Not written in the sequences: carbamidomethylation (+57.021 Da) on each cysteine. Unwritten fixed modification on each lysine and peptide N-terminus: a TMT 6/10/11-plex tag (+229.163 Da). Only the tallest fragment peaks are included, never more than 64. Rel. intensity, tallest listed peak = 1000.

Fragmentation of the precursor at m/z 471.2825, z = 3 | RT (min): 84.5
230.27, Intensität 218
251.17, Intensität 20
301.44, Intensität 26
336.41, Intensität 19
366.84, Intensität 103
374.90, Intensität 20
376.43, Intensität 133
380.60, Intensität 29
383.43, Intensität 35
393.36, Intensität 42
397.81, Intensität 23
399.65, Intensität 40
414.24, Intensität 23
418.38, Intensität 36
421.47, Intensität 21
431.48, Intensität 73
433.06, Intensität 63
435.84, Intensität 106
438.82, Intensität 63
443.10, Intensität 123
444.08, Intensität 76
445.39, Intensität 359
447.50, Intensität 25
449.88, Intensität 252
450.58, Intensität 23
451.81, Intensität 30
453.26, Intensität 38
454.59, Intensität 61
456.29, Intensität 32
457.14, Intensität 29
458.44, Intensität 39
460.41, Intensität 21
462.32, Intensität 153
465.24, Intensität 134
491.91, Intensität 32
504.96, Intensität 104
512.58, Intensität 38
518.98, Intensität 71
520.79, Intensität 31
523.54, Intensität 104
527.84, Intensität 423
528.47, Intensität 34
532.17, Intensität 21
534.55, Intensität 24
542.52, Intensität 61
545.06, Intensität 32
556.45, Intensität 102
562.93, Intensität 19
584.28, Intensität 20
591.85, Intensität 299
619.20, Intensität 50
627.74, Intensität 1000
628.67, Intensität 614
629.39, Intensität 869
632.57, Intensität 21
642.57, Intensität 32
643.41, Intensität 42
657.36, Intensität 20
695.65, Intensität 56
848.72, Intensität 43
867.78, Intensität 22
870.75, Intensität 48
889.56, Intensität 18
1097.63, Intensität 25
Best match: AAAVPVEFK and a sodium ion in place of a proton (+21.982 Da), position not fixed by the fragments [40%]
Measured neutral mass: 1410.826 Da
Assignments: 445.39 [b7(2+)]; 376.43 [y1]; 435.84 [y5(2+)]; 523.54 [y2]; 556.45 [y8(2+)]; 518.98 [b8(2+)]; 542.52 [b4]; 870.75 [y5]; 301.44 [b1]; 889.56 [b7]

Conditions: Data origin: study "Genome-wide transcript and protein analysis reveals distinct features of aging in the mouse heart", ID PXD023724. Sample origin: Mus musculus. The sample: strain: Diversity Outbred; material: heart; mixed in run: 10 mice of ages 6, 12 and 18 months, both sexes. Enzymatic digestion was performed using trypsin. Fragmentation was carried out by CID, with Orbitrap Fusion as the instrument. Fragment masses are of low resolution, good to about 0.5 m/z.